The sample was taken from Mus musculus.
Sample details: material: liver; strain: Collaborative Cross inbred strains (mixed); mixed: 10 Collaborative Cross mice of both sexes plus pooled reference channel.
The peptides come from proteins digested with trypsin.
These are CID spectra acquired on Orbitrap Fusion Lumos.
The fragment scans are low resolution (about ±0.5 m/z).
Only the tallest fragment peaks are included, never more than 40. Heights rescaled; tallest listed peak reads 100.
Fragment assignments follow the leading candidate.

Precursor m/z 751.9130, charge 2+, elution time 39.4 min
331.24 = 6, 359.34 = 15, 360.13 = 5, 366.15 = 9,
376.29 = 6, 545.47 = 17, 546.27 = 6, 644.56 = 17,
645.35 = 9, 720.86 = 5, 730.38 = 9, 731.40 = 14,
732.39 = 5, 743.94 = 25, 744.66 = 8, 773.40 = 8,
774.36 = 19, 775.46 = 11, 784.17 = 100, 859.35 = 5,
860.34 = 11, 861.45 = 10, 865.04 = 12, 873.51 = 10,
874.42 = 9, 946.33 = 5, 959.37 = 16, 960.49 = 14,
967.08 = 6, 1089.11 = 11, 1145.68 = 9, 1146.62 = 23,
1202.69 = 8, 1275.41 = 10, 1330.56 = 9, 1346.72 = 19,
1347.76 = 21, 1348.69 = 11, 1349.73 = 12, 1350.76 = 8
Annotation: a1+ (331.24) | b1+ (359.34) | y6++ (366.15) | b2+ (545.47) | b2+ isotope (546.27) | b3+ (644.56) | y6+ (730.38) | b4+ (773.40) | y7+ (859.35) | b6+ (959.37)
Peptide: [+229.1629]-EWVEVSQLQR
Chance of being right: 90%
Close rivals: none found
Modifications: a TMT 6/10/11-plex tag on the N-terminus
Elemental formula: C64[13C]4H108N17[15N]O20
Precursor mass error: +1.5 ppm
Explained intensity: 20%
Protein: 7-alpha-hydroxycholest-4-en-3-one 12-alpha-hydroxylase (Cyp8b1, O88962)
Location: 224-233
Organism: Mus musculus